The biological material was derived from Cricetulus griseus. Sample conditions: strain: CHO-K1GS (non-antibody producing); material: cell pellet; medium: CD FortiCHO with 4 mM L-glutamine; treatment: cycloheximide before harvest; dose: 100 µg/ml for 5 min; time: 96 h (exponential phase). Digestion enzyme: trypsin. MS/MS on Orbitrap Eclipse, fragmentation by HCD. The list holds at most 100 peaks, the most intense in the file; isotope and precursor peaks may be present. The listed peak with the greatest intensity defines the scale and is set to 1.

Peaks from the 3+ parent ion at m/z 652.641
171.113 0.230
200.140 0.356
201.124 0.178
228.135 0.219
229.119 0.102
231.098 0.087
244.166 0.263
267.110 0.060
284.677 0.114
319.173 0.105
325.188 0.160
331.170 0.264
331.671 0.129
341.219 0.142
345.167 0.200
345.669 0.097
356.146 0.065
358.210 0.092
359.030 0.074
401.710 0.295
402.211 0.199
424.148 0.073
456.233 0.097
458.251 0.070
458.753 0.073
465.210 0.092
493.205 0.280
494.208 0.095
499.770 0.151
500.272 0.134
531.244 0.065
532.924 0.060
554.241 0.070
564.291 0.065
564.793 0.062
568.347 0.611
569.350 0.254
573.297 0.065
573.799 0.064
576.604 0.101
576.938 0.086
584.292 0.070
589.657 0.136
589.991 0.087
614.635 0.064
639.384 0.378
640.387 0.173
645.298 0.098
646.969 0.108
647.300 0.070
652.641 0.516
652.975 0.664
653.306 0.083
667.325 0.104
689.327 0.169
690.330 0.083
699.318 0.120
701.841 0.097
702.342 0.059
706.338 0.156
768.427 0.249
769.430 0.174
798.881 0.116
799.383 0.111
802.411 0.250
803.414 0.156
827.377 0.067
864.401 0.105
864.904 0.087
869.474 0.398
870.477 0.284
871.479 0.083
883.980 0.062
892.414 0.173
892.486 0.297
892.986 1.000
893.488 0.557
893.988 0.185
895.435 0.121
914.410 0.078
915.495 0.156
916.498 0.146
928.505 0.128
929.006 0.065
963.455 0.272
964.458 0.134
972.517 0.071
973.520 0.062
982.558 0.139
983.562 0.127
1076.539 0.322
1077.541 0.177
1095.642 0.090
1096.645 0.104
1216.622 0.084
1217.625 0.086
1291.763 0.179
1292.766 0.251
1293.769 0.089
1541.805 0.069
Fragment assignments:
| m/z | ion |
|---|---|
| 319.173 | y3 +GSR |
| 456.233 | y4 +H |
| 584.292 | y5 +Q |
| 699.318 | y6 +D |
| 827.377 | y7 +Q |
| 914.410 | y8 +S |
| 531.244 | y9 2+ +F |
| 645.298 | y11 2+ +VE |
| 701.841 | y12 2+ +I |
| 798.881 | y14 2+ +GH |
| 532.924 | y14 3+ |
| 864.401 | y15 2+ +M |
| 576.604 | y15 3+ |
| 229.119 | b2 +DL |
| 554.241 | b5 +MGH |
| 667.325 | b6 +I |
| 895.435 | b8 +VE |
| 201.124 | a2 |
| 646.969 | precursor-NH3 3+ |
| 652.641 | precursor 3+ |
| 576.938 | y15 3+ isotope |
| 647.300 | precursor-NH3 3+ isotope |
| 652.975 | precursor 3+ isotope |
| 653.306 | precursor 3+ 2nd isotope |
| 702.342 | y12 2+ isotope |
| 799.383 | y14 2+ isotope |
| 864.904 | y15 2+ isotope |
ID: DLMGHIVEFSQDQHGSR
P(correct): 0.99
Runners-up: none
Elemental formula: C82H126N26O28S | Share of listed intensity explained: 21% | Backbone bonds with an ion: 11 of 16 | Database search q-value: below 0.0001 | Protein's organism: Cricetulus griseus | Measured neutral mass: 1954.901 Da | Order not fixed by the main ion series: D1-L2, G4-H5, V7-E8, G15-R17
Another precursor seems to contribute: VAPEEHPVLLTEAPLNPK, 3+, precursor 652.03. Ions: b2 171.113, y2 244.166, y3 358.210, y5 568.347, y6 639.384, y7 768.427, y8 869.474, b9 972.517, y9 982.558, y10 1095.642, y12 1291.763